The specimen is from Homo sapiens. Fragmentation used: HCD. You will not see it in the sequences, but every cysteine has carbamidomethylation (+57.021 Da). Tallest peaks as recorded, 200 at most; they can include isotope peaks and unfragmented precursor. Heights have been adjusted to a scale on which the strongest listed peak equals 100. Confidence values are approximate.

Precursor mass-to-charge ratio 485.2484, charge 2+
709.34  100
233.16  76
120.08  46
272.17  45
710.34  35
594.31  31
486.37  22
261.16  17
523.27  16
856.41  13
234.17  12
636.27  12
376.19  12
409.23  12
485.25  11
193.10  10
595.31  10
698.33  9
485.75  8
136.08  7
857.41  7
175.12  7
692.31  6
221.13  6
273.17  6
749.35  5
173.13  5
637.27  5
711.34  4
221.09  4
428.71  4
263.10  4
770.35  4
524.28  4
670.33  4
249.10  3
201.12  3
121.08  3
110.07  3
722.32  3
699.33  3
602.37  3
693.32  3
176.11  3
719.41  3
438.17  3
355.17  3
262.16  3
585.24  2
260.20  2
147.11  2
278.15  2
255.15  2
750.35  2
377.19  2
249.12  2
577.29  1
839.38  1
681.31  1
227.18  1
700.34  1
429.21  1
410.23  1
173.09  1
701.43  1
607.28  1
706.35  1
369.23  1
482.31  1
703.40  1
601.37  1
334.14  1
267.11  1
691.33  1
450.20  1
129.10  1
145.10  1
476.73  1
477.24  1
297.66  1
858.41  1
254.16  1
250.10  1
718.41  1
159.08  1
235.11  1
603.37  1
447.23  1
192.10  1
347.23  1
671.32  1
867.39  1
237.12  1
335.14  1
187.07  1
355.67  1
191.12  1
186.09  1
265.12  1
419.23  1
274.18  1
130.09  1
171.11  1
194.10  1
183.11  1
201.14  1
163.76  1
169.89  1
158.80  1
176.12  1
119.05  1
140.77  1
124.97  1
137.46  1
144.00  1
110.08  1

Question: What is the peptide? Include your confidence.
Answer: LFDANHPR
Certainty: 99%
Close rivals: -

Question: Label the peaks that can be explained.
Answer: immonium H = 110.07 | immonium F = 120.08 | immonium F iso1 = 121.08 | int. DA-28 = 159.08 | y1 = 175.12 | y1 iso1 = 176.12 | int. DA = 187.07 | a2 = 233.16 | a2 iso1 = 234.17 | int. FD-28 = 235.11 | y2-18 = 254.16 | y2-17 = 255.15 | b2 = 261.16 | b2 iso1 = 262.16 | int. FD = 263.10 | y2 = 272.17 | y2 iso1 = 273.17 | y2 iso2 = 274.18 | y5(2+) = 297.66 | int. FDA = 334.14 | y6(2+) = 355.17 | y6(2+) iso1 = 355.67 | b3 = 376.19 | b3 iso1 = 377.19 | y3 = 409.23 | y3 iso1 = 410.23 | a4 = 419.23 | y7(2+) = 428.71 | y7(2+) iso1 = 429.21 | int. DANH = 438.17 | b4 = 447.23 | precursor-17(2+) = 476.73 | precursor-17(2+) iso1 = 477.24 | precursor(2+) = 485.25 | precursor(2+) iso1 = 485.75 | y4 = 523.27 | y4 iso1 = 524.28 | y5-17 = 577.29 | y5 = 594.31 | y5 iso1 = 595.31 | a6 = 670.33 | y6-18 = 691.33 | y6-17 = 692.31 | y6-17 iso1 = 693.32 | b6 = 698.33 | b6 iso1 = 699.33 | b6 iso2 = 700.34 | y6 = 709.34 | y6 iso1 = 710.34 | y6 iso2 = 711.34 | y7-17 = 839.38 | y7 = 856.41 | y7 iso1 = 857.41 | y7 iso2 = 858.41

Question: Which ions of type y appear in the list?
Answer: y1, y2, y3, y4, y5, y6 and y7.

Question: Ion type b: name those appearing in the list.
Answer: b2, b3, b4 and b6.

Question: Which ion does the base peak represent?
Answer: The ion observed at m/z 709.34 is y6. It represents the last 6 residues (DANHPR), charge 1+.

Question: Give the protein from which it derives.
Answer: Membrane protein FAM174A (FAM174A, Q8TBP5), residues 182 to 189.